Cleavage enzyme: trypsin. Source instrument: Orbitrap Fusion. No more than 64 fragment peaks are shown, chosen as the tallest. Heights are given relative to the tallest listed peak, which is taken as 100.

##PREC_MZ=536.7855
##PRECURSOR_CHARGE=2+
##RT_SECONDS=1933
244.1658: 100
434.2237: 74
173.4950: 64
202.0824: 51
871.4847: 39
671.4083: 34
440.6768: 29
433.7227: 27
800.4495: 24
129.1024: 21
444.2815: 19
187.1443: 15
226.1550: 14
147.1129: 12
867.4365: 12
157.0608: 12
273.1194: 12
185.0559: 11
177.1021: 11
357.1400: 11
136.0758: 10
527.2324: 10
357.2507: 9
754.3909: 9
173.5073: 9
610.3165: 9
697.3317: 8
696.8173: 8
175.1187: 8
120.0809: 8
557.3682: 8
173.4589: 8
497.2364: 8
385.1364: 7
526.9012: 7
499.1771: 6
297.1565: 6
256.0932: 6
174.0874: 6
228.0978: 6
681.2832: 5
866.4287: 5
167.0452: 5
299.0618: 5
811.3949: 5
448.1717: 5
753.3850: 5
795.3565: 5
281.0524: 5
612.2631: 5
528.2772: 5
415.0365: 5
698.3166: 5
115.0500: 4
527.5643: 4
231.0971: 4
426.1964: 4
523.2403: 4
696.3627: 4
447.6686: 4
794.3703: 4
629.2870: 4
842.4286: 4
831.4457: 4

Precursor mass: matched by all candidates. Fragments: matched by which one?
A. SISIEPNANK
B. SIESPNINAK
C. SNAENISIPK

It's C: SNAENISIPK. Looking at matched b and y ions, we get 1 for A, 1 for B and 11 for C.

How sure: 0.99
Peaks accounted for: 147.1129 is y1, 244.1658 is y2, 357.2507 is y3, 444.2815 is y4, 557.3682 is y5, 671.4083 is y6, 800.4495 is y7, 871.4847 is y8, 202.0824 is b2, 273.1194 is b3, 629.2870 is b6, 129.1024 is y1-H2O, 226.1550 is y2-H2O, 185.0559 is b2-NH3, 256.0932 is b3-NH3, 385.1364 is b4-NH3, 499.1771 is b5-NH3, 612.2631 is b6-NH3, 698.3166 is b7-H2O, 811.3949 is b8-H2O, 174.0874 is a2, 528.2772 is prec-NH3^2